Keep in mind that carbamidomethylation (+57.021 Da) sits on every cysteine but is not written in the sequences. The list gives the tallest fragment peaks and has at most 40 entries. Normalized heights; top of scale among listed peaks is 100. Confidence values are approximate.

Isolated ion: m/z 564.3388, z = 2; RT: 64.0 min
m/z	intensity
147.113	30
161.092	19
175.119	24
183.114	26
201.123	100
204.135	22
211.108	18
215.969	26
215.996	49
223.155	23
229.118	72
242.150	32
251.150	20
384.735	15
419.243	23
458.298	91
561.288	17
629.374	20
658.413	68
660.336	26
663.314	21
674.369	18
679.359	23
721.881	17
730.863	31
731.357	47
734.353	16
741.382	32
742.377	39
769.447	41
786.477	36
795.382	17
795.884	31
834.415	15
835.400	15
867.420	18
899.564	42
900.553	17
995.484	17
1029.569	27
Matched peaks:
- 147.113: y1
- 458.298: y4
- 658.413: y6
- 786.477: y7
- 899.564: y8
- 229.118: b2
- 769.447: y7-NH3
- 384.735: y7-H2O(2+)
- 211.108: b2-H2O
- 201.123: a2
- 242.150: internal-LQ
Candidate: EVLQSLPLTK
Chance of being right: 99%
Next best: none in contention
Mods: none
Chemical formula: C51H90N12O16
Monoisotopic mass: 1126.6598 Da
Intensity explained: 44%
Bond coverage: 5 of 9
From protein: Signal transducer and activator of transcription (STAT2, E1B8Z4)
Position in protein: 634-643
Organism: Bos taurus

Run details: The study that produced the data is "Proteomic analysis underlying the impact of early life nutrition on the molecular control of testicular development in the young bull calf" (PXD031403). The sample material stems from Bos taurus. Holstein bull calves were fed a high or moderate plane of nutrition for the first 12 weeks of life. Testes parenchyma proteomes were compared to see how early life nutrition affects testicular development. The enzyme used for digestion was trypsin. Precursors were fragmented using HCD; instrument: Q Exactive.